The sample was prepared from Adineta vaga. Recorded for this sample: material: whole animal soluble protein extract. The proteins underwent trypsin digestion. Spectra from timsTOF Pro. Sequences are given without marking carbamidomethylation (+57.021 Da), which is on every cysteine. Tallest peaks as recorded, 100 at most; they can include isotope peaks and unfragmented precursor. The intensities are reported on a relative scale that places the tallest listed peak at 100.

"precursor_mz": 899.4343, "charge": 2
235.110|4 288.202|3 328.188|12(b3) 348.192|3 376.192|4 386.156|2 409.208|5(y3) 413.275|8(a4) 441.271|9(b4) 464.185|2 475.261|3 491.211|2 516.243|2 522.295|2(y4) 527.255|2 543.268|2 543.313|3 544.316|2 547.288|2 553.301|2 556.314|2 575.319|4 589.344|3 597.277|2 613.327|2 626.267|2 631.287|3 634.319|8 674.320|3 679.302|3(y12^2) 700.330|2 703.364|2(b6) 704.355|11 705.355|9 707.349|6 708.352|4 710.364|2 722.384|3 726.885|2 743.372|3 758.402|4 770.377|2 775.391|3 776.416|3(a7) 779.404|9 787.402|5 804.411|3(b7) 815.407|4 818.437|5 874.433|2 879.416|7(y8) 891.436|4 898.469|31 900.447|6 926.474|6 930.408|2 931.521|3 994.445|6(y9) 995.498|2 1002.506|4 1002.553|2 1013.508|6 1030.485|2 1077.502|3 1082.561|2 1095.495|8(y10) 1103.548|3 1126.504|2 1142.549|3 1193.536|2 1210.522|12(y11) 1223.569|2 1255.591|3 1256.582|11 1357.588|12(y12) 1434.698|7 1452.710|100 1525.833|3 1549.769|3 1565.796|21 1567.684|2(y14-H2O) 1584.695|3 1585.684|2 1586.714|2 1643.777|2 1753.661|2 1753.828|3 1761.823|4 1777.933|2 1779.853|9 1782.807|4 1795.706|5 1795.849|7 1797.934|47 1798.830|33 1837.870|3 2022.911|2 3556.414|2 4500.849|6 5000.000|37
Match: VIDIFDTDGNGEIDFK (0.99)
Molecular formula: C80H120N18O29; Theoretical neutral mass: 1796.8469 Da; Share of listed intensity explained: 15%; Backbone bonds with an ion: 8 of 15; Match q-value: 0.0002; Stretches of unproven order: V1-D3, G9-E12, D14-K16